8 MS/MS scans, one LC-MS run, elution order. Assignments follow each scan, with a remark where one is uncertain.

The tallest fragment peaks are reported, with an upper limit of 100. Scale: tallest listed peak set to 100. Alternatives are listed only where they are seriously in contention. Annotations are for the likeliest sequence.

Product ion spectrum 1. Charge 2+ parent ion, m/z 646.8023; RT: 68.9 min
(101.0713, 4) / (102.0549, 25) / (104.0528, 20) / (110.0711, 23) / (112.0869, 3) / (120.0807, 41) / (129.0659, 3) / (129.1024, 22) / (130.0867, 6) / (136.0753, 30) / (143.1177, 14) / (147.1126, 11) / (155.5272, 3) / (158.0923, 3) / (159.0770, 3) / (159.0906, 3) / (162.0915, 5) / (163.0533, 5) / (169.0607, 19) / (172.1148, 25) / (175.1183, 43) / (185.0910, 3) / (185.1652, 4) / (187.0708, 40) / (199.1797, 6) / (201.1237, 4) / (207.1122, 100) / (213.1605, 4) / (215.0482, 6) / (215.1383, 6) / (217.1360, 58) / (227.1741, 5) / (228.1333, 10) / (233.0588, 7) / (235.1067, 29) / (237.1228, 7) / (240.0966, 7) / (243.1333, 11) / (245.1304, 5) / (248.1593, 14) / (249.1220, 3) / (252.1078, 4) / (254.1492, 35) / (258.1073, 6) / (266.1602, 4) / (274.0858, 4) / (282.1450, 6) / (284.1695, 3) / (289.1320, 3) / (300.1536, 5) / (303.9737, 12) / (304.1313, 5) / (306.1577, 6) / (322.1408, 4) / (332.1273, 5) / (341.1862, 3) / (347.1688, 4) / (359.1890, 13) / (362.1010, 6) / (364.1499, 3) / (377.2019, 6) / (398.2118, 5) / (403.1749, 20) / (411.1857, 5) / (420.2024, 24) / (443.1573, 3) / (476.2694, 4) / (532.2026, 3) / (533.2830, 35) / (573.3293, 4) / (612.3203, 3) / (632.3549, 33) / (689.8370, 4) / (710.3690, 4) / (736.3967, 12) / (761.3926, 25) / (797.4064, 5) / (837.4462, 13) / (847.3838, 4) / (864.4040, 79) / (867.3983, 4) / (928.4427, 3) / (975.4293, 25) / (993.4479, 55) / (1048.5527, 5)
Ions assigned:
102.05 → a1+
104.05 → M immonium
112.09 → R-NH3 immonium
158.09 → y1-NH3+
159.08 → a2+
169.06 → b2-H2O+
175.12 → y1+
185.17 → internal VI-CO
187.07 → b2+
213.16 → internal VI
215.05 → internal EC-H2O
215.14 → internal IE-CO
228.13 → internal IN
233.06 → internal EC
243.13 → internal IE
282.15 → b3-H2O+
289.13 → y2-NH3+
300.15 → b3+
306.16 → y2+
332.13 → internal CEV
362.10 → internal ECE
403.17 → y3-NH3+
411.19 → b4-H2O+
420.20 → y3+
532.20 → b5+
533.28 → y4+
632.35 → y5+
761.39 → y6+
847.38 → y7-NH3+
864.40 → y7+
975.43 → y8-H2O+
993.45 → y8+
Best hit: EGIECEVINMR
Estimated probability: 99%

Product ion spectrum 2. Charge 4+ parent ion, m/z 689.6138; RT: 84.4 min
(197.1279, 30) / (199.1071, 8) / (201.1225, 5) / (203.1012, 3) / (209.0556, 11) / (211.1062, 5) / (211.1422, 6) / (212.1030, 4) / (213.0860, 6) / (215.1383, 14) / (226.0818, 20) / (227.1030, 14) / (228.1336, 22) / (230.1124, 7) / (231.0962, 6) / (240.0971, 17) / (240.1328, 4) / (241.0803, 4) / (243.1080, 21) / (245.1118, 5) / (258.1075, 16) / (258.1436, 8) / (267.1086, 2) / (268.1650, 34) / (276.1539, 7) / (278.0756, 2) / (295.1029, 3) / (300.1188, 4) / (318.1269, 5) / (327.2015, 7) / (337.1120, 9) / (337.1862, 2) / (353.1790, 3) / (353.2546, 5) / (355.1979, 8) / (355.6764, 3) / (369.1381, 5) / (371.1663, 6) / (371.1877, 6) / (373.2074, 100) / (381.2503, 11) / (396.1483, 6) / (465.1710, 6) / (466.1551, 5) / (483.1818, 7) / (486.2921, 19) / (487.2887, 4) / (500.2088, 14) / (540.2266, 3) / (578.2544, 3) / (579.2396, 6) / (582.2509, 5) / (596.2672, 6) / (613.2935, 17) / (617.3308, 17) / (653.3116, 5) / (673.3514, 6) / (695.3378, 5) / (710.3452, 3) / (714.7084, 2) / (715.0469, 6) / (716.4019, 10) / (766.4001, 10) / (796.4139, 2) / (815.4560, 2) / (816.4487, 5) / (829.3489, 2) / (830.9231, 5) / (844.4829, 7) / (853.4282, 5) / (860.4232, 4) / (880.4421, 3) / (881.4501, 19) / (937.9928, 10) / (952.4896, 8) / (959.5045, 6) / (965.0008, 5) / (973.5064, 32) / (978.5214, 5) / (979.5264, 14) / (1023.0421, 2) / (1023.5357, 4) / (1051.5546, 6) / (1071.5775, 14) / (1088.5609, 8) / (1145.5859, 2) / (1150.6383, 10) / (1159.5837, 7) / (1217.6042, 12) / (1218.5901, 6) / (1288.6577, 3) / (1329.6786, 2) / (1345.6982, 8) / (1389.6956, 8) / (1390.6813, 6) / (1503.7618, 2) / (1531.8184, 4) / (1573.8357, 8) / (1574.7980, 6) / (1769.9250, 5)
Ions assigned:
197.13 → internal PV
199.11 → internal PE-CO
203.10 → internal TE-CO
211.14 → internal LP
213.09 → internal TE-H2O
215.14 → internal LT
226.08 → b2-NH3+
227.10 → internal PE
230.11 → internal QE-CO
231.10 → internal TE
240.10 → internal QE-H2O
243.11 → b2+
258.11 → internal QE
258.14 → y2-H2O+
268.17 → internal PVA
276.15 → y2+
300.12 → internal TES-H2O
318.13 → internal TES
355.20 → y3-H2O+
371.17 → b3+
373.21 → y3+
381.25 → internal LPVA
483.18 → b4-NH3+
486.29 → y4+
500.21 → b4+
596.27 → b5-NH3+
613.29 → b5+
617.33 → y5+
673.35 → y11++
710.35 → b6+
714.71 → y19+++
715.05 → y19+++ iso1
716.40 → y6+
766.40 → y13++
830.92 → y14++
844.48 → y7+
880.44 → b8+
881.45 → y15++
937.99 → y16++
965.00 → y17-NH3++
973.51 → y17++
1023.04 → y18++
1023.54 → y18++ iso1
1071.58 → y19++
1088.56 → y9+
1217.60 → y10+
1345.70 → y11+
1531.82 → y13+
Best hit: NQQELPVALTESVKEEDKVMLPEK with an M+1 precursor
Estimated probability: 99%

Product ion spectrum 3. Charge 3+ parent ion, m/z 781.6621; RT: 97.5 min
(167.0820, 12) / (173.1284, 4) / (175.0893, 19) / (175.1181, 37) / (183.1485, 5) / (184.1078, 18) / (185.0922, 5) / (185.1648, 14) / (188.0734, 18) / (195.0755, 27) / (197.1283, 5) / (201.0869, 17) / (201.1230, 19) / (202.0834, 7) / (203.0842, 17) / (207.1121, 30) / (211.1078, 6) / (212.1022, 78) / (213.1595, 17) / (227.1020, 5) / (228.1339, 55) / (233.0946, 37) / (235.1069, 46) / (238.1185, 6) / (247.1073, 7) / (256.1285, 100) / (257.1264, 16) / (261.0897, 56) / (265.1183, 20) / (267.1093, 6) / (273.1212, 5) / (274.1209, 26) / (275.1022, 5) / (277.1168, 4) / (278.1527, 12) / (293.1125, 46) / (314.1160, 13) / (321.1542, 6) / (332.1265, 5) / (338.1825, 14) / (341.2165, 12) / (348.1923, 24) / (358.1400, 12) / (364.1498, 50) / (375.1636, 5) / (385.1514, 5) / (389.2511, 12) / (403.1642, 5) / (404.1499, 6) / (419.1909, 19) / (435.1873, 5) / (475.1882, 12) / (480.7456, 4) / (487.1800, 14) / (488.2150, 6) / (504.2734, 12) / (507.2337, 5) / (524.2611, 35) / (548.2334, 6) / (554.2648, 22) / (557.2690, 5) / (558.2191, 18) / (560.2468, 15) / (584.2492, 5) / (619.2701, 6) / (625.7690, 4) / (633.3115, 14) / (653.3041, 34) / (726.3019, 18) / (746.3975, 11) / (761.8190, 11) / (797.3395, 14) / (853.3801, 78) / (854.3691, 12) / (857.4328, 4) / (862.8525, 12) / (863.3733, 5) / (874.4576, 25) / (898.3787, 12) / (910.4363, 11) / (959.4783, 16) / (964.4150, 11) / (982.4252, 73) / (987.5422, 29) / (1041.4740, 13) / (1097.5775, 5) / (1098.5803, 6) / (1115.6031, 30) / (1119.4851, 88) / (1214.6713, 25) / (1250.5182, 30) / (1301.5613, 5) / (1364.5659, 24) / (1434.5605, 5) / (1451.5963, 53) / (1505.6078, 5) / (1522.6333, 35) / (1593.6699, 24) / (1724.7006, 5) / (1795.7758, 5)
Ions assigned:
175.09 → internal AM-CO
175.12 → y1+
201.09 → internal EA
202.08 → internal SN
203.08 → internal AM
228.13 → a2+
238.12 → b2-H2O+
256.13 → b2+
265.12 → internal YE-CO
267.11 → internal HE
274.12 → internal AMA
275.10 → internal YE-H2O
293.11 → internal YE
314.12 → internal EAM-H2O
321.15 → y2-NH3+
332.13 → internal EAM
338.18 → y2+
364.15 → internal YEA
403.16 → internal EAMA
419.19 → b3+
507.23 → y3-NH3+
524.26 → y3+
548.23 → b4+
560.25 → y8++
619.27 → b5+
625.77 → y9++
653.30 → y4+
726.30 → y11++
761.82 → y12++
797.34 → y13++
853.38 → y6+
862.85 → y14++
898.38 → y15++
964.42 → y7-H2O+
982.43 → y7+
1119.49 → y8+
1250.52 → y9+
1364.57 → y10+
1434.56 → y11-NH3+
1451.60 → y11+
1505.61 → y12-NH3+
1522.63 → y12+
1593.67 → y13+
1724.70 → y14+
Best hit: [Delta:H(2)C(2)]-TQYEAMAASNMHEAEEWYR
Estimated probability: 80%
Alternative assignments: something else, 20%

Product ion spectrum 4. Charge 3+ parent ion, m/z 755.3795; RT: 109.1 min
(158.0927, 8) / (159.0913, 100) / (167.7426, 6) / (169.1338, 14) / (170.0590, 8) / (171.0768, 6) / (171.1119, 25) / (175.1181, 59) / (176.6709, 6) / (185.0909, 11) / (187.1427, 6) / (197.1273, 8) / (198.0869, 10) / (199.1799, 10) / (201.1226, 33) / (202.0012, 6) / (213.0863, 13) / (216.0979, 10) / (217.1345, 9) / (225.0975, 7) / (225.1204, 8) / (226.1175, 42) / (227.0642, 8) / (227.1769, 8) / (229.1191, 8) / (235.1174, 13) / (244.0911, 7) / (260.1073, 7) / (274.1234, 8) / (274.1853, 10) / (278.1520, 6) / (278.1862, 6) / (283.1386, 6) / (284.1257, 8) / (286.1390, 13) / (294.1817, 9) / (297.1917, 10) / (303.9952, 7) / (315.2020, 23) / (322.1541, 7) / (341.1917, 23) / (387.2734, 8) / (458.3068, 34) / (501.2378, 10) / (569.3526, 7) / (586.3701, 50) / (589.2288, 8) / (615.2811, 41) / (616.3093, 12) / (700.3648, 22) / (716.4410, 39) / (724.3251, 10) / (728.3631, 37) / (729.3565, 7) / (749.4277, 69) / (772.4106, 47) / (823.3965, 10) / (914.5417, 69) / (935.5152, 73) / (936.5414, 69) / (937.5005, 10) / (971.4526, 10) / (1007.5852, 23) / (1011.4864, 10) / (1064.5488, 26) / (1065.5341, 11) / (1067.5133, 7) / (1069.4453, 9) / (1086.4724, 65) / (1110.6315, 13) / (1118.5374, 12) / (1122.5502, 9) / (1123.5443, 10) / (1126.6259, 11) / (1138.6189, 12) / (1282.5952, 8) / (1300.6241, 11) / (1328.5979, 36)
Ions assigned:
158.09 → y1-NH3+
159.09 → W immonium
175.12 → y1+
201.12 → internal DL-CO
216.10 → internal QD-CO
229.12 → internal DL
244.09 → internal QD
274.19 → y2+
387.27 → y3+
458.31 → y4+
501.24 → b4+
586.37 → y5+
615.28 → b5+
728.36 → b6+
749.43 → y6+
935.52 → y7+
971.45 → b8+
1064.55 → y8+
1069.45 → b9-NH3+
1086.47 → b9+
1328.60 → b11+
Best hit: SREQNLQDDLEWYQALVR with an M+1 precursor
Estimated probability: 99%

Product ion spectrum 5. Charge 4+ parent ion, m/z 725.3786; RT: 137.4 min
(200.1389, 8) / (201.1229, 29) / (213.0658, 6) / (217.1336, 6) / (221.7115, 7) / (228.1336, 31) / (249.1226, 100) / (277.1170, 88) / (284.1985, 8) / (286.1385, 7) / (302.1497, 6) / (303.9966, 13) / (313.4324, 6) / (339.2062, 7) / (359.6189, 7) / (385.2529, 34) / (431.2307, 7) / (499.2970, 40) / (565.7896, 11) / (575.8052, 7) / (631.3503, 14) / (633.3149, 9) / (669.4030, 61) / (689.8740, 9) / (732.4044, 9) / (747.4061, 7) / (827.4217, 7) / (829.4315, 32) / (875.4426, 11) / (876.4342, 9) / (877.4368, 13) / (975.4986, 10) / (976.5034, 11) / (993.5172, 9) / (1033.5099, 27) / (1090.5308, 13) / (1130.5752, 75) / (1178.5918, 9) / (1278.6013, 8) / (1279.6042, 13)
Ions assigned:
200.14 → internal IN-CO
228.13 → internal IN
249.12 → a2+
277.12 → b2+
286.14 → internal EVG
302.15 → internal PGF
385.25 → y3+
499.30 → y4+
565.79 → y10++
669.40 → y6+
827.42 → b14++
829.43 → y7+
875.44 → b15-NH3++
976.50 → y8+
1130.58 → y10+
Best hit: FEVGDIMLIRDHINLPGFC[Carbamidomethyl]GLNPLR with an M+2 precursor
Estimated probability: 85%
Alternative assignments: something else, 15%

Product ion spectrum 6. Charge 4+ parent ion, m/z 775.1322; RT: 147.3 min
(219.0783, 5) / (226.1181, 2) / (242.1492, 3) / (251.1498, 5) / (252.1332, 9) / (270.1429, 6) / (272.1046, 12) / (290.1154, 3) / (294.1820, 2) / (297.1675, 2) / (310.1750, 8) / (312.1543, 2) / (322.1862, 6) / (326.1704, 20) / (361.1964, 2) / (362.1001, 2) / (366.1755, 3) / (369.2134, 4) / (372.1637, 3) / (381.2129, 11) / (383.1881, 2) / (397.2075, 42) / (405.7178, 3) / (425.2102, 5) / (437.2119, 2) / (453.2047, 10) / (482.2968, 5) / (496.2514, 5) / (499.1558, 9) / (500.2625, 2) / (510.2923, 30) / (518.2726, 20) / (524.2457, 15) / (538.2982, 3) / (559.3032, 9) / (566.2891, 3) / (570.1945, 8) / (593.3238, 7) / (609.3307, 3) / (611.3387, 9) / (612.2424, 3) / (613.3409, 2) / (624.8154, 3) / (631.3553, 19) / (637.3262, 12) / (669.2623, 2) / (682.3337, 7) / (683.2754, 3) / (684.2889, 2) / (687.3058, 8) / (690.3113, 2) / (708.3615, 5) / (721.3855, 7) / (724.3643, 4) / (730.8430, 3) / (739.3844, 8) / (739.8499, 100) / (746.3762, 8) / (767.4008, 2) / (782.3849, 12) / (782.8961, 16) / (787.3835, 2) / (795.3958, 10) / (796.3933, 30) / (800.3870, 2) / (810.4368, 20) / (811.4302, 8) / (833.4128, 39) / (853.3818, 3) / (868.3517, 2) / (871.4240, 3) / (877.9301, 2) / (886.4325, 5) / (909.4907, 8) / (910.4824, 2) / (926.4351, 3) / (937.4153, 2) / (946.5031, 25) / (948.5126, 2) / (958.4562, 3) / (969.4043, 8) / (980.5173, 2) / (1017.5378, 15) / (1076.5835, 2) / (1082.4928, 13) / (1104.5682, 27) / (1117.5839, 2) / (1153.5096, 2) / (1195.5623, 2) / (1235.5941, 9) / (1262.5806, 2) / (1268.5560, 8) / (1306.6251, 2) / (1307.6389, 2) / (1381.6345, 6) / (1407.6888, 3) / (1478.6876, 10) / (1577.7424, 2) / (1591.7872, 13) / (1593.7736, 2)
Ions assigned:
242.15 → internal AVA
252.13 → internal PTA-H2O
270.14 → internal PTA
272.10 → internal AMS-H2O
290.12 → internal AMS
310.18 → y2+
312.15 → b3+
322.19 → internal LHA
326.17 → internal DLP
366.18 → internal DLH
372.16 → internal HAY
381.21 → y3+
383.19 → b4+
437.21 → internal DLHA
453.20 → internal SDLH
500.26 → y9-H2O++
518.27 → y4+
631.36 → y5+
708.36 → b7-NH3+
746.38 → y6+
833.41 → y7+
946.50 → y8+
948.51 → b10-H2O+
1017.54 → y9+
1104.57 → y10+
1235.59 → y11+
1306.63 → y12+
1307.64 → y12+ iso1
1407.69 → y13+
1593.77 → b15+
Best hit: [Delta:H(2)C(2)]-VADALTQAVAHM[Oxidation]DDLPTAMSALSDLHAYK
Estimated probability: 75%
Alternative assignments: something else, 25%

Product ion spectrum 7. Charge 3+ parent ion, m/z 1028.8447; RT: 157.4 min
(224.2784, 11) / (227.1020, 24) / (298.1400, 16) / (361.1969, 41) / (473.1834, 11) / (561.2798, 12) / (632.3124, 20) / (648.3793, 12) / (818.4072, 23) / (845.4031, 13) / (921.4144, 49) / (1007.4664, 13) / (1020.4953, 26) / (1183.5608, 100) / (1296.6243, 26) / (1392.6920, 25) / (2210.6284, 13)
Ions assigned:
227.10 → internal PE
298.14 → internal PEA
361.20 → y2+
561.28 → y4+
632.31 → y5+
818.41 → y7+
845.40 → b16++
921.41 → y8+
1020.50 → y9+
1183.56 → y10+
1296.62 → y11+
1392.69 → b13+
Best hit: VVNAPIFHVNADDPEAVIYVCSVAAEWR
Estimated probability: 90%

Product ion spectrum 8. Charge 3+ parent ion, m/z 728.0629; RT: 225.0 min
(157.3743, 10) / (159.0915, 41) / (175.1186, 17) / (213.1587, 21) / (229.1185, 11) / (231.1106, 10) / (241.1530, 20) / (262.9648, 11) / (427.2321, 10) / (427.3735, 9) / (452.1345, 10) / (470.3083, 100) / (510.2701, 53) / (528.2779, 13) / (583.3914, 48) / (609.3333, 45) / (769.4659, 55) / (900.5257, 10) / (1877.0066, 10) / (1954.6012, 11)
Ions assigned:
159.09 → W immonium
175.12 → y1+
213.16 → a2+
229.12 → internal LD
241.15 → b2+
427.23 → b3+
470.31 → y4+
510.27 → b4-H2O+
528.28 → b4+
583.39 → y5+
609.33 → b5-H2O+
769.47 → y6+
900.53 → y7+
Best hit: [Delta:H(2)C(2)]-TLWTVLDAIDQMWLPVVR
Estimated probability: 40%
Alternative assignments: something else, 60%

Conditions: Sample origin: Felis catus. Sample conditions: material: brain tissue; health: healthy. The sample was digested using trypsin. Instrument and fragmentation method: Q Exactive HF, HCD.